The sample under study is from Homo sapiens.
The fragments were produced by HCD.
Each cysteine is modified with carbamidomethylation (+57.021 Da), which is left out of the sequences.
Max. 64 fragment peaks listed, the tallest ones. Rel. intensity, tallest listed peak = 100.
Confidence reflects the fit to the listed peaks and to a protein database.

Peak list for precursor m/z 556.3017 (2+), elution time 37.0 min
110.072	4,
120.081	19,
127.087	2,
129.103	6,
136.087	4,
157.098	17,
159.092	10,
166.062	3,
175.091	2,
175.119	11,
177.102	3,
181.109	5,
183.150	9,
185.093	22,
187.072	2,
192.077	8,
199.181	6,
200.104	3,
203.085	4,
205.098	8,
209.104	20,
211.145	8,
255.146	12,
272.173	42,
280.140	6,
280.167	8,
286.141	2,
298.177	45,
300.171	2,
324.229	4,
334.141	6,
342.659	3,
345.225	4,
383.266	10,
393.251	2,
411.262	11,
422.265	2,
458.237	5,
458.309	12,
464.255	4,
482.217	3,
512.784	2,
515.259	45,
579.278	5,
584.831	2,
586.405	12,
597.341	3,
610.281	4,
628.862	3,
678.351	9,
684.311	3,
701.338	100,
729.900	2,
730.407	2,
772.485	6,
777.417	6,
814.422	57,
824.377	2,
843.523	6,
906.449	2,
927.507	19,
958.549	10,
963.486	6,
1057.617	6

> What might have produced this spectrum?
SPIIWGGEPR
Match confidence: firm, 99%

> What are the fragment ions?
157.098 = a2, 159.092 = imm(W), 175.119 = y1, 183.150 = internal PI-CO, 185.093 = b2, 187.072 = internal GE, 211.145 = internal PI, 255.146 = y2-NH3, 272.173 = y2, 280.167 = b3-H2O, 298.177 = b3, 300.171 = internal IW, 324.229 = internal PII, 342.659 = y6-NH3++, 383.266 = a4, 393.251 = b4-H2O, 411.262 = b4, 458.237 = y4, 464.255 = y8++, 512.784 = y9++, 515.259 = y5, 597.341 = b5, 684.311 = y6-NH3, 701.338 = y6, 814.422 = y7, 927.507 = y8